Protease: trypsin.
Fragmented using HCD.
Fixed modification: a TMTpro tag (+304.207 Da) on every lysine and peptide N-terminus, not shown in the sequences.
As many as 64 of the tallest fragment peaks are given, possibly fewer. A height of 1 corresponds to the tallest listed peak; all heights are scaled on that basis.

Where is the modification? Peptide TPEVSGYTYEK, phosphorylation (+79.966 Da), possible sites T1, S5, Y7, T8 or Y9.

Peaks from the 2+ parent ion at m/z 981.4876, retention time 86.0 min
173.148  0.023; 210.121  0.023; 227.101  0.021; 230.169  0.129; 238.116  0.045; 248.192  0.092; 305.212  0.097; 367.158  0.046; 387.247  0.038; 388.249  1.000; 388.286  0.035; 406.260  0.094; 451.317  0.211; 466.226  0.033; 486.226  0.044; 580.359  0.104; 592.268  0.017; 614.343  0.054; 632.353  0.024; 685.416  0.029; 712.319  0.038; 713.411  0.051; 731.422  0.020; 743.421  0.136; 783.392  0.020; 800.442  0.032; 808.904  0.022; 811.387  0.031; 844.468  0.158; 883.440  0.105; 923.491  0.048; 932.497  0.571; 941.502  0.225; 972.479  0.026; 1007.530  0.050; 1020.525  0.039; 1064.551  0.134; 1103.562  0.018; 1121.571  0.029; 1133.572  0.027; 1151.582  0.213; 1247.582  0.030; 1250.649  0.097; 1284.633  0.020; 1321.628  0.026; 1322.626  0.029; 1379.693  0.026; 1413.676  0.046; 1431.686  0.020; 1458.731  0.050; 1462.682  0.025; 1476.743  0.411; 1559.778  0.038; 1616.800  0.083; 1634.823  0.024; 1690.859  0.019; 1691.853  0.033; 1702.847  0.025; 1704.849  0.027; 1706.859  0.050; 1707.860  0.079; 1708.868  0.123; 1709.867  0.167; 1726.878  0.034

The modification must be on T1, not on S5, to fit y7 at 1151.582, y8 at 1250.649 and y10 at 1476.743. When tested against y6 at 1064.551, y7 at 1151.582 and y10 at 1476.743, the placement at T1 holds and the placement at Y7 does not. The assignment to T1 agrees with y4 at 844.468, y7 at 1151.582 and y10 at 1476.743, while the assignment to T8 does not. The position is T1, as in T(+79.97)PEVSGYTYEK.

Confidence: 0.99
Annotated peaks: 932.50 [prec-H3PO4^2] | 1476.74 [y10] | 1151.58 [y7] | 451.32 [y1] | 844.47 [y4] | 743.42 [y3] | 1064.55 [y6] | 580.36 [y2] | 305.21 [intact tag] | 1250.65 [y8] | 614.34 [b3-H3PO4] | 713.41 [b4-H3PO4] | 1007.53 [y5] | 1458.73 [y10-H2O] | 1413.68 [b10-H3PO4] | 486.23 [b1] | 1020.53 [b7-H3PO4] | 712.32 [b3] | 800.44 [b5-H3PO4] | 811.39 [b4] | 1121.57 [b8-H3PO4] | 1133.57 [y7-H2O] | 1379.69 [y9] | 972.48 [prec-H2O^2] | 227.10 [internal-PE] | 1284.63 [b9-H3PO4] | 783.39 [a4]